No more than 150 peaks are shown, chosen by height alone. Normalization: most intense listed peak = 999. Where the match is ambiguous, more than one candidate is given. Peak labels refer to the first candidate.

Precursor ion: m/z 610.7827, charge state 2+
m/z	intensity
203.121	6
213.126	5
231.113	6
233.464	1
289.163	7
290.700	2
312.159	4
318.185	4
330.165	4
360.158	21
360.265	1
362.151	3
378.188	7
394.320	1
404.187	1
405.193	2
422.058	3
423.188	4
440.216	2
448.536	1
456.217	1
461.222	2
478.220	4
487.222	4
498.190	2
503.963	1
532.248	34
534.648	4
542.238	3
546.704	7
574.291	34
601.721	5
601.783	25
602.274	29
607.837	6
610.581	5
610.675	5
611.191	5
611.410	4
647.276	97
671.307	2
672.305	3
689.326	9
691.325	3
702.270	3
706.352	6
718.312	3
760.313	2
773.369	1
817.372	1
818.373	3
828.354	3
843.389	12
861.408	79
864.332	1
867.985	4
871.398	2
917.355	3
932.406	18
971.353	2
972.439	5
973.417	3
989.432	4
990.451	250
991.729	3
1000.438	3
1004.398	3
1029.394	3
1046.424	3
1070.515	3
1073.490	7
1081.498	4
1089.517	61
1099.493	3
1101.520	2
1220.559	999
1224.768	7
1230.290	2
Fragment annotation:
203.121 a2
231.113 b2
289.163 y3
360.158 b3
404.187 y4
532.248 y5
574.291 b4
601.783 p-18(2+)
602.274 p-17(2+)
647.276 y6
671.307 b5-18
689.326 b5
817.372 b6
861.408 y7
932.406 b7
972.439 y8-18
973.417 y8-17
989.432 b8
990.451 y8
1089.517 y9
1220.559 p
Call: MVEK[+86.0368]DQDGGR
ID confidence: very likely
Close rivals: none in contention
Modified residues: hydroxyisobutyrylation on K4
Chemical formula: C48H81N15O20S
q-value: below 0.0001
From protein: Small ribosomal subunit protein eS19 (Rps19, Q9CZX8)
Location: 112-121
Species: Mus musculus
Neutral mass: 1219.551 Da
Residues the ladder does not order: G9-R10

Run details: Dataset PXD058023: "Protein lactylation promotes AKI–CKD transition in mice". The sample is from Mus musculus. Sample conditions: material: kidney. The sample was digested using trypsin. Source instrument: timsTOF Pro. Where isotope peaks gave a fragment's charge, it was converted to its singly charged m/z.